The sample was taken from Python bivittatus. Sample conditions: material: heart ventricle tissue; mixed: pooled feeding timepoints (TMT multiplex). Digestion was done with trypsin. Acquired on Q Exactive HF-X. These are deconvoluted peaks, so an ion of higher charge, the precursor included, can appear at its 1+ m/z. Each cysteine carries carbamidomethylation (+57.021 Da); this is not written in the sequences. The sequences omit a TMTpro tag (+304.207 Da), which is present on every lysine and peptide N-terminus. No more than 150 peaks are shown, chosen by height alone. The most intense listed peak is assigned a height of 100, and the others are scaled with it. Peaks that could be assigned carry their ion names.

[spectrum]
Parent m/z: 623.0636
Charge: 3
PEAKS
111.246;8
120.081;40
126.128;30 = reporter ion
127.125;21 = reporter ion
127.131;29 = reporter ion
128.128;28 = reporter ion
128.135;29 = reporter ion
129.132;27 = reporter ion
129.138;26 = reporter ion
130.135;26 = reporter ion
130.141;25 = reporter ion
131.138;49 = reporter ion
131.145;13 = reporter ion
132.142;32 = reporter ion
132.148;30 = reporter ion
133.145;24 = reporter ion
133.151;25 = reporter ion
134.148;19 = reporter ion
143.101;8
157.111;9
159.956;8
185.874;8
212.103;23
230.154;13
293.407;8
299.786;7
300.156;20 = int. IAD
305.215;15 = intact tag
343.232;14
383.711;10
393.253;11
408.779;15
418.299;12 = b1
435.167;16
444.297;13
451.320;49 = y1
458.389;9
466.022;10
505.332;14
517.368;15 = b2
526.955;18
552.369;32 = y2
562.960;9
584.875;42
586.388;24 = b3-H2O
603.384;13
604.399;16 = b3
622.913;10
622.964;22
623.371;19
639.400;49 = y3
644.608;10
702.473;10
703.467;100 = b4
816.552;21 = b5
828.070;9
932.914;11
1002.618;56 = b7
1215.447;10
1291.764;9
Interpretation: LVSVIADLLSTK - firm
Chemical formula: C73[13C]14H153N15[15N]4O24 | Bond coverage: 9 of 11 | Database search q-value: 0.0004 | Protein: Unconventional myosin-Id (MYO1D, A0A9F2QXW4) | Neutral mass: 1866.169 Da